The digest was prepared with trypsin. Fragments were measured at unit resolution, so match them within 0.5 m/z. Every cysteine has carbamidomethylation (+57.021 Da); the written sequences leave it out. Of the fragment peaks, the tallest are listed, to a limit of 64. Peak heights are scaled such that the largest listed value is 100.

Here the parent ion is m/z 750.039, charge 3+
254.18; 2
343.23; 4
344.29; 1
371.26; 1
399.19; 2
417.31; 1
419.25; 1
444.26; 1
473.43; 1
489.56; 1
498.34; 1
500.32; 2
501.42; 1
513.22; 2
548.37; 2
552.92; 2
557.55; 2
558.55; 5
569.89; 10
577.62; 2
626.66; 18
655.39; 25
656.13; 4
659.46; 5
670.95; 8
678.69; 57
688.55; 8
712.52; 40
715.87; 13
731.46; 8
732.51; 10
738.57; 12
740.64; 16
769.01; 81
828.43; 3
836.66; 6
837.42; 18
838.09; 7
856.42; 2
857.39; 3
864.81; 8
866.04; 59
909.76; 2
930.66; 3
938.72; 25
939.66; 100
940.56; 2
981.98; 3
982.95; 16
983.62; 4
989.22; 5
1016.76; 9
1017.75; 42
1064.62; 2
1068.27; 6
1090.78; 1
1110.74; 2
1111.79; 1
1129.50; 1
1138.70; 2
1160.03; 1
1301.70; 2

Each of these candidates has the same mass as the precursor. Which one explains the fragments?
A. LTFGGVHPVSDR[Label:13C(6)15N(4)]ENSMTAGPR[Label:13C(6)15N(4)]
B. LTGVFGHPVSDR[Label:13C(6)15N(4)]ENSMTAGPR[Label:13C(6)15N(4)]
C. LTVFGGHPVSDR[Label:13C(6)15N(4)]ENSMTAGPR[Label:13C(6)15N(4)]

Final answer: B, LTGVFGHPVSDR[Label:13C(6)15N(4)]ENSMTAGPR[Label:13C(6)15N(4)]. Ion matches (b and y): 12 for A, 15 for B and 12 for C.

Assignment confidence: 0.99
Ion assignments:
ion	m/z
a4	343.23
y10²⁺	569.89
y17³⁺	626.66
y12²⁺	670.95
y19³⁺	678.69
b7 or y20³⁺	712.52
y14²⁺	769.01
y15-H2O²⁺	828.43
y15²⁺	837.42
y16²⁺	866.04
y17-H2O²⁺	930.66
y17²⁺	939.66
y18²⁺	989.22
y19²⁺	1017.75
y20²⁺	1068.27
b11	1110.74
b11+i	1111.79